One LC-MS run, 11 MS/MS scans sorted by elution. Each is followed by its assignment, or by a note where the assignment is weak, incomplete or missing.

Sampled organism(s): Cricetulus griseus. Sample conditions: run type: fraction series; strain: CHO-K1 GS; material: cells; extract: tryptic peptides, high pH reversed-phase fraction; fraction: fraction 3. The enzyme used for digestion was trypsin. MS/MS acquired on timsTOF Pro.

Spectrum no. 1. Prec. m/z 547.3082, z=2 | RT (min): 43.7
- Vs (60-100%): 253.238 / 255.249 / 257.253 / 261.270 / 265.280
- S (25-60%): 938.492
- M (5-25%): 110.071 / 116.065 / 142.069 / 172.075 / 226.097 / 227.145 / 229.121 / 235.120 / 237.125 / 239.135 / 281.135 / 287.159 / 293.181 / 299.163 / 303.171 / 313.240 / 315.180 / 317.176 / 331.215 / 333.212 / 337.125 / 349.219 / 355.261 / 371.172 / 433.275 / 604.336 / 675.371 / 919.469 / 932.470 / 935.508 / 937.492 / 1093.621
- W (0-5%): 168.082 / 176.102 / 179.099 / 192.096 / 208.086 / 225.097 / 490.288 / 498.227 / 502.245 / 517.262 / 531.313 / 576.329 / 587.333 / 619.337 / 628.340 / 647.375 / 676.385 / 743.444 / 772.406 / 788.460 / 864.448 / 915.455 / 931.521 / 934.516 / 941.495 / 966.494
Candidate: [TMTpro]-QGNAIMR
Confidence in the match: 90%
Annotation: 675.37 b(4); 604.34 b(3); 433.28 b(1); 490.29 b(2); 647.38 a(4); 788.46 b(5)

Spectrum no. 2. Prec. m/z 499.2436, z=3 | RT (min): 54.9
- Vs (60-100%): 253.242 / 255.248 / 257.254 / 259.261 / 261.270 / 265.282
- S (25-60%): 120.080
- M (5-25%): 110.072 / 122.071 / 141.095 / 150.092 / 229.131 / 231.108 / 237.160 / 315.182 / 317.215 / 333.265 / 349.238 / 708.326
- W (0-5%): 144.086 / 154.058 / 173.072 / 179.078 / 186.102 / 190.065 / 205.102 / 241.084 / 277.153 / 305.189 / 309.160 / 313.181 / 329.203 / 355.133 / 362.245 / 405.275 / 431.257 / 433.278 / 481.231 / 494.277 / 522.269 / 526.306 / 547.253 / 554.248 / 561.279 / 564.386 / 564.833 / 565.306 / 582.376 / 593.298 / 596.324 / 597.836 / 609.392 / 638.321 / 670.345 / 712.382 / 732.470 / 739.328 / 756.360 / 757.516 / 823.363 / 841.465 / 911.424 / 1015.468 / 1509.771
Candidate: [TMTpro]-GC[Carbamidomethyl]AFC[Carbamidomethyl]GGLGHR
Confidence in the match: 90%
Annotation: 120.08 F immonium; 110.07 H immonium; 596.32 y(6); 565.31 a(3); 522.27 b(2); 739.33 y(7)-NH3; 494.28 a(2); 756.36 y(7); 593.30 b(3)

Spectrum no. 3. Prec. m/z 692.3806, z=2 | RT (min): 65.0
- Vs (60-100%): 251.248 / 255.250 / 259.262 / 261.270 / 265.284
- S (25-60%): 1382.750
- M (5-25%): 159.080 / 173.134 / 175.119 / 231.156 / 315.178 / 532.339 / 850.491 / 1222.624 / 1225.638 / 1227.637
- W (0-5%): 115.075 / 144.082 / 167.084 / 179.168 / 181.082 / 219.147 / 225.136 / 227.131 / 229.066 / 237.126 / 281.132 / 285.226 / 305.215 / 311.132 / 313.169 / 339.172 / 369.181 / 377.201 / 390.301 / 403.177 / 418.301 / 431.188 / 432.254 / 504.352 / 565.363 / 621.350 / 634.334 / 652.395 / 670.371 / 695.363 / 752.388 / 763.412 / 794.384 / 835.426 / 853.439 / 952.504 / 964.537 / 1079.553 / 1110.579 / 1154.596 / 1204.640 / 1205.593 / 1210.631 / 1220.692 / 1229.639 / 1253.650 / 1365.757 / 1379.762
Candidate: [TMTpro]-TTNMTVSAVR
Confidence in the match: 90%
Annotation: 175.12 y(1); 305.22 tag ion; 752.39 b(4); 621.35 b(3); 853.44 b(5); 432.25 y(4); 763.41 y(7); 1110.58 b(8); 835.43 b(5)-H2O; 952.50 b(6)

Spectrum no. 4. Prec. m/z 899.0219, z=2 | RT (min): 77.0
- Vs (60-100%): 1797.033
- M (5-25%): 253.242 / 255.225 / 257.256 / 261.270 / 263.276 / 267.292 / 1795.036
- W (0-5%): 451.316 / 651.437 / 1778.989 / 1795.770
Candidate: [TMTpro]-AGNGQEATITVK[TMTpro]
Confidence in the match: 60%
Annotation: 1797.03 precursor; 451.32 y(1); 651.44 y(3)

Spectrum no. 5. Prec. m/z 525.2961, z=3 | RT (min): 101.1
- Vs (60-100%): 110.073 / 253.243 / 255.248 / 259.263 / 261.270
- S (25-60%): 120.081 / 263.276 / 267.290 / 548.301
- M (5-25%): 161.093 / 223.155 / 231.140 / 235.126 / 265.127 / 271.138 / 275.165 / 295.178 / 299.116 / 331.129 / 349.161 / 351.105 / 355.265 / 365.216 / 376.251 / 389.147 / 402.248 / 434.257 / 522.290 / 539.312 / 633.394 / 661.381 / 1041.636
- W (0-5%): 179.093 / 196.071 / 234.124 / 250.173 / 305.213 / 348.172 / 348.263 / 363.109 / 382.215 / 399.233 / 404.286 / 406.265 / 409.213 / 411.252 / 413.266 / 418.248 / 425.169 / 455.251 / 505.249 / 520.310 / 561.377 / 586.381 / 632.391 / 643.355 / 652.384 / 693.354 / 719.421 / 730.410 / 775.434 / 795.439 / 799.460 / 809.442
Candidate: [TMTpro]-ENLNFLHLNR
Confidence in the match: 99%
Annotation: 110.07 H immonium; 120.08 F immonium; 548.30 b(2); 539.31 y(4); 402.25 y(3); 434.26 b(1); 661.38 b(3); 633.39 a(3); 799.46 y(6); 652.38 y(5); 775.43 b(4); 305.21 tag ion; 520.31 a(2); 406.27 a(1); 643.36 b(8)++

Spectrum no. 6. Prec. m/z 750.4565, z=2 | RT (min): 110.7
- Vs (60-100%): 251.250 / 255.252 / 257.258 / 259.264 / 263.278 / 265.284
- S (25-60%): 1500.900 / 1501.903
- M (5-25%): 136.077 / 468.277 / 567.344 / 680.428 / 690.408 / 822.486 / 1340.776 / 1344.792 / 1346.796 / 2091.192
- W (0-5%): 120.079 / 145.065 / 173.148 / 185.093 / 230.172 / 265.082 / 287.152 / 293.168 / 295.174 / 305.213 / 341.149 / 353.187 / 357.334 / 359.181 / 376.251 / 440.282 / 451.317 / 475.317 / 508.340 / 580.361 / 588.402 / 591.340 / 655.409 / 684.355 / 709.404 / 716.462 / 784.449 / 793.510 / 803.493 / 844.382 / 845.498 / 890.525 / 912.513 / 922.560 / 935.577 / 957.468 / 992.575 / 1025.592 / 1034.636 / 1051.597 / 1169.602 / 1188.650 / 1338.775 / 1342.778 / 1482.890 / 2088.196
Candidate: [TMTpro]-AVLQEFGK[TMTpro]
Confidence in the match: 90%
Annotation: 845.50 b(5); 912.51 y(5); 376.25 b(1); 120.08 F immonium; 451.32 y(1); 655.41 y(3); 475.32 b(2); 716.46 b(4); 1025.59 y(6); 588.40 b(3); 784.45 y(4); 305.21 tag ion; 508.34 y(2); 992.58 b(6)

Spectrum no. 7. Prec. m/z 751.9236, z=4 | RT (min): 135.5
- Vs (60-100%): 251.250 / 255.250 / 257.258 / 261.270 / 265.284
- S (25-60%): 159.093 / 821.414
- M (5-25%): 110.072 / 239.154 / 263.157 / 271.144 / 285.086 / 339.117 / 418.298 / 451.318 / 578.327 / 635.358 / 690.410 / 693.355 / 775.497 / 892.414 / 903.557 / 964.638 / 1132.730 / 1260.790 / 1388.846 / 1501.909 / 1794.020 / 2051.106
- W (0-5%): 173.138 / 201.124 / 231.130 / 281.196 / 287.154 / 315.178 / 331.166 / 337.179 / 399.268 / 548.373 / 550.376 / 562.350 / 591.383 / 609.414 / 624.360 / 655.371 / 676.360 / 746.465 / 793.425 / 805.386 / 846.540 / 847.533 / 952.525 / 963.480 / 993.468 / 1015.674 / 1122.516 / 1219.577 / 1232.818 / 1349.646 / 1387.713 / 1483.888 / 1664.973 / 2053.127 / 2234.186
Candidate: [TMTpro]-QK[TMTpro]VPAQQLQEAGILSMEELQR
Confidence in the match: 90%
Annotation: 1388.85 b(7); 964.64 b(3); 1260.79 b(6); 1132.73 b(5); 892.41 y(7); 805.39 y(6); 963.48 y(17)-H2O++

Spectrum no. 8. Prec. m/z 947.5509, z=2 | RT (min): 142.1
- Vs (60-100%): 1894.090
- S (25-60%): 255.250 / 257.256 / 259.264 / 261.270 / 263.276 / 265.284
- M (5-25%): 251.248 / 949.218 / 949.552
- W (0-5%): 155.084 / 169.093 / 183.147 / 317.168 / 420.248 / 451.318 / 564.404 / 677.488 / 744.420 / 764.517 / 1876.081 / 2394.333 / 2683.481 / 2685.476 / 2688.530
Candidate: [TMTpro]-DGPGLWEASLLK[TMTpro]
Confidence in the match: 90%
Annotation: 1894.09 precursor; 451.32 y(1); 764.52 y(4); 677.49 y(3); 744.42 b(5); 564.40 y(2)

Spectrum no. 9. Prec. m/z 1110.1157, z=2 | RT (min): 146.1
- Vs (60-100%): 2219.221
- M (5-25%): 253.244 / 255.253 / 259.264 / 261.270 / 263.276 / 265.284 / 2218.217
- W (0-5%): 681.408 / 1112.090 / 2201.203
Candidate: [TMTpro]-YGISLC[Carbamidomethyl]QAILDETK[TMTpro]
Confidence in the match: 60%
Annotation: 2219.22 precursor; 681.41 y(3)

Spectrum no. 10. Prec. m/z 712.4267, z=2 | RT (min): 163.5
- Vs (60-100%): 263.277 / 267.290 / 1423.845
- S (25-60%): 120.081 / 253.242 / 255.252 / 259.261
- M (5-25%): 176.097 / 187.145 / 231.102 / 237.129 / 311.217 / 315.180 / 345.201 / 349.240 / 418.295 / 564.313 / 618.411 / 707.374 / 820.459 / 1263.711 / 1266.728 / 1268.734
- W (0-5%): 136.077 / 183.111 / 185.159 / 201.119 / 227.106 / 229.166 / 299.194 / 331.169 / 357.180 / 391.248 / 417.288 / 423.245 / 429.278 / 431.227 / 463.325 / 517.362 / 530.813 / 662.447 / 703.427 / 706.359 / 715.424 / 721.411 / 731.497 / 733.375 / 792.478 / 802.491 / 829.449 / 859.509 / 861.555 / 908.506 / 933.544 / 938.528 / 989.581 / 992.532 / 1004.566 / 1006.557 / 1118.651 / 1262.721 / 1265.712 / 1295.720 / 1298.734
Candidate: [TMTpro]-LVTLEEFLR
Confidence in the match: 90%
Annotation: 1423.85 precursor; 120.08 F immonium; 618.41 b(3); 418.30 b(1); 564.31 y(4); 731.50 b(4); 703.43 precursor-H2O++; 517.36 b(2); 1006.56 y(8); 989.58 b(6); 1118.65 b(7)-H2O

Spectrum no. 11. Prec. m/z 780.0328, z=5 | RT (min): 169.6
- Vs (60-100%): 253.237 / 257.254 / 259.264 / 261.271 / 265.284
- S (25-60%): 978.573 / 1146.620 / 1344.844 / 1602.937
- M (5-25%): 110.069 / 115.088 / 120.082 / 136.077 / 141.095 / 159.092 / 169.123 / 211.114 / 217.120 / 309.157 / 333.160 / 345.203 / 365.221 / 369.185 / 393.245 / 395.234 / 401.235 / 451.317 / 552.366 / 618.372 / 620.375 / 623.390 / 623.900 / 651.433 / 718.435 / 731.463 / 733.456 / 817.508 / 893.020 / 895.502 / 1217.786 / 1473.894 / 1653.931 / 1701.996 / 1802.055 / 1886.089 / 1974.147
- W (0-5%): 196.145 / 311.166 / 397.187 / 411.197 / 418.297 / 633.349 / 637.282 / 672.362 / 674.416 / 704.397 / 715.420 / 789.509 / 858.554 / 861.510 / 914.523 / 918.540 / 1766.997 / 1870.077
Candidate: [TMTpro]-GSPK[TMTpro]PAVVEEVTTAGPQQIQMLMDEVTK[TMTpro]
Confidence in the match: 90%
Annotation: 1602.94 b(10); 1344.84 b(8); 1473.89 b(9); 552.37 y(2); 623.39 b(7)++; 1702.00 b(11); 451.32 y(1); 651.43 y(3); 1886.09 b(13)-H2O; 895.50 y(5); 893.02 b(12)-H2O++